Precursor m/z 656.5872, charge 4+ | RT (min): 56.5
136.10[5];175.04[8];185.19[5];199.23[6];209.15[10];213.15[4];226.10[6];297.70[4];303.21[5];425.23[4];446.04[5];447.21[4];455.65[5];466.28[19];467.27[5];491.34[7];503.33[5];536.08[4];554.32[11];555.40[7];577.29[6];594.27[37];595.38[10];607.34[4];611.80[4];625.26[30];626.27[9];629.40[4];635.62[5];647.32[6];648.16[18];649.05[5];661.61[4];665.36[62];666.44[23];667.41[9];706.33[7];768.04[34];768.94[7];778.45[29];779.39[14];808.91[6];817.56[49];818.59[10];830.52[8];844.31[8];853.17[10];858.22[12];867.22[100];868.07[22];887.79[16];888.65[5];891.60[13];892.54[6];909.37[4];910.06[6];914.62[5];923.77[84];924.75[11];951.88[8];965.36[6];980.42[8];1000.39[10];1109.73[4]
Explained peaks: 175.04 is y1, 303.21 is y2, 466.28 is y3, 594.27 is y4, 297.70 is y4 2+, 665.36 is y5, 778.45 is y6, 891.60 is y7, 887.79 is y15 2+, 951.88 is y16 2+, 1000.39 is y17 2+, 209.15 is b2, 425.23 is b4, 213.15 is b4 2+, 554.32 is b5, 625.26 is b6, 965.36 is b9, 768.04 is b14 2+, 817.56 is b15 2+, 867.22 is b16 2+, 923.77 is b17 2+, 980.42 is b18 2+, 577.29 is y4-NH3, 647.32 is y5-H2O, 607.34 is b6-H2O, 858.22 is b16-H2O 2+, 914.62 is b17-H2O 2+, 136.10 is Y immonium, 467.27 is y3 iso1, 595.38 is y4 iso1, 626.27 is b6 iso1, 666.44 is y5 iso1, 779.39 is y6 iso1, 892.54 is y7 iso1
Candidate sequences:
1) HASEEAPQDGQLRDVVIIAQYQR 99%
Modifications: none; Molecular formula: C112H179N35O38; Mass error: +1.8 ppm; Explained intensity: 76%; Bond coverage: 16 of 22; Precursor neutral mass: 2622.320 Da; Order not shown by the fragments: H1-A2, S3-E4, G10-D14

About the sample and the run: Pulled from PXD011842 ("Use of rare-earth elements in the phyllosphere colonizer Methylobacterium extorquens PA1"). Taxon: Methylorubrum extorquens PA1. Experimental condition: strain: PA1; material: bacterial cells; setting: in planta (Arabidopsis thaliana phyllosphere). The protease used was trypsin. Spectra were acquired by HCD fragmentation; the instrument was Orbitrap Fusion. Fragment m/z values are accurate only to about 0.5.